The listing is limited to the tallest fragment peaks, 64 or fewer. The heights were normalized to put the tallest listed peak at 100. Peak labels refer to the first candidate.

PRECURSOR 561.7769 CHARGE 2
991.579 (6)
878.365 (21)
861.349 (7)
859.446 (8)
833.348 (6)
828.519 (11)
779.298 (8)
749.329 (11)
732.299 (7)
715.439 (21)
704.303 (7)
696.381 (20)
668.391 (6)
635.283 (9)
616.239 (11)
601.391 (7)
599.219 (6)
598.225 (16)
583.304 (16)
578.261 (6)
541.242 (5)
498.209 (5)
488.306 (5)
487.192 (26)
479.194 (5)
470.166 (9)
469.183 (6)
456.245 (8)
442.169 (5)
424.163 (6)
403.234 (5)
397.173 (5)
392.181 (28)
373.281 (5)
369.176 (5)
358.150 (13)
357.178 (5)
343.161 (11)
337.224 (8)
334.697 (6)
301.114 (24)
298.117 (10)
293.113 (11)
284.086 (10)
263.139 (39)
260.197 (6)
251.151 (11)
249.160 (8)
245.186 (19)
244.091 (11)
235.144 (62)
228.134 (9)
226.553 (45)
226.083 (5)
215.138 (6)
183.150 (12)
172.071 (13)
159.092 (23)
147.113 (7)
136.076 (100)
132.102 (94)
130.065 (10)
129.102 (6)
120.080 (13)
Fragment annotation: 132.102 y1 +L | 245.186 y2 +L | 263.139 b2 +VY | 392.181 b3 +E | 578.261 b4 +W | 635.283 b5 +G | 749.329 b6 +N | 878.365 b7 +E | 732.299 b6-NH3 | 861.349 b7-NH3 | 235.144 a2 | 172.071 GN internal | 226.083 NE-H2O internal | 244.091 NE internal | 293.113 YE internal | 301.114 GNE internal | 357.178 NEL internal | 358.150 WGN internal | 479.194 YEW internal | 487.192 EWGN internal | 136.076 imm Y | 159.092 imm W
Potential peptides:
* VYEWGNELL [0.99]
Modifications: none; Elemental formula: C53H75N11O16; Calculated monoisotopic mass: 1121.5393 Da; Precursor mass error: -0.1 ppm; Bonds covered: 7 of 8; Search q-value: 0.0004; Protein match: Uncharacterized protein (Ferpe_1343, H9UD27); Position in protein: 754-762; Neutral mass: 1121.539 Da; Peptide ends: one end was not made by the enzyme

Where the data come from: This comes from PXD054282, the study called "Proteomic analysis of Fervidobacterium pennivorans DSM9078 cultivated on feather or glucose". The sample originates from Fervidobacterium pennivorans DSM 9078. Experimental condition: strain: DSM 9078; genome: CP003260. Digested with trypsin. Tandem mass spectra were obtained on Orbitrap Exploris 480.